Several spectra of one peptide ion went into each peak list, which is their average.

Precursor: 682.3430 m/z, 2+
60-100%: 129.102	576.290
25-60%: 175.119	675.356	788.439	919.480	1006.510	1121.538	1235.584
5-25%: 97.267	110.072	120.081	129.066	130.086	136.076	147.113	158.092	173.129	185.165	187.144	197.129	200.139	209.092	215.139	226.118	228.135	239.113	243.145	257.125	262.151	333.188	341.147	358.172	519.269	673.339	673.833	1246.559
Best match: KNDSMLVGWASR
Confidence in the match: confident
Modified residues: none; Calculated monoisotopic mass: 1362.6714 Da; Taxon: Escherichia coli; Order not shown by the fragments: none
Ions assigned:
y1-NH3 158.092
y1 175.119
b2-NH3 226.118
b2 243.145
y2 262.151
y3 333.188
b3-NH3 341.147
b3 358.172
y4 519.269
y5 576.290
precursor-H2O²⁺ 673.339
precursor-NH3²⁺ 673.833
y6 675.356
y7 788.439
y8 919.480
y9 1006.510
y10 1121.538
y11 1235.584

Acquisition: Species of origin: Escherichia coli. The data were collected using HCD fragmentation.